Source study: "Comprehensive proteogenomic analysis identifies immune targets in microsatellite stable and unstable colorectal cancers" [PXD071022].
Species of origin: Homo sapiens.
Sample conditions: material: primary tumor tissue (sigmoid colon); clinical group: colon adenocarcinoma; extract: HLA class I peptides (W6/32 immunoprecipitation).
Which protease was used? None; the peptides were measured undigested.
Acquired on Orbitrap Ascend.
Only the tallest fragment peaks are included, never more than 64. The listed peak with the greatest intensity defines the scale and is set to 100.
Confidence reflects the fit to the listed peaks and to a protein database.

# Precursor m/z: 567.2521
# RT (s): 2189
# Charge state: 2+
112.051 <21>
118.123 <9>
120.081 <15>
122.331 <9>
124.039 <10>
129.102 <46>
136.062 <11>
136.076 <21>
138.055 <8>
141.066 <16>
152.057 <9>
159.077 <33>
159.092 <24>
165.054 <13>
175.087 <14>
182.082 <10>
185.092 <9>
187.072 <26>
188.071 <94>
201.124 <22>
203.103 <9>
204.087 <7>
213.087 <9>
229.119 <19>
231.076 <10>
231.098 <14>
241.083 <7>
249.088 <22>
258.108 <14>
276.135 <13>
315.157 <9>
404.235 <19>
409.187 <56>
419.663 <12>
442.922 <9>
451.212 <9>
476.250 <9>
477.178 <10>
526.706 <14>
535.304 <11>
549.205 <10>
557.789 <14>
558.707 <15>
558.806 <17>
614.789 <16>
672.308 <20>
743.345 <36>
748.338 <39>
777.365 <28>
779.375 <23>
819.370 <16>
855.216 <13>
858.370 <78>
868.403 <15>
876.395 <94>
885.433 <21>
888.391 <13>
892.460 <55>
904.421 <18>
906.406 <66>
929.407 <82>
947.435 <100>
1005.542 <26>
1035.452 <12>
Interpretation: GEAGAGRGSDAW, probability 99%
Mods: none | Intensity explained: 36% | Cleavages seen: 7 of 11 | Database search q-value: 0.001 | From protein: Tyrosine-protein kinase receptor Tie-1 (TIE1, P35590) | Position in protein: 46-57 | Protein's organism: Homo sapiens | Neutral mass: 1132.490 Da
Labelled peaks: 159.077 [a2]; 159.092 [Imm-W]; 187.072 [b2]; 258.108 [b3]; 276.135 [y2]; 743.345 [b9]; 748.338 [y7]; 819.370 [y8]; 858.370 [b10]; 876.395 [y9]; 929.407 [b11]; 947.435 [y10]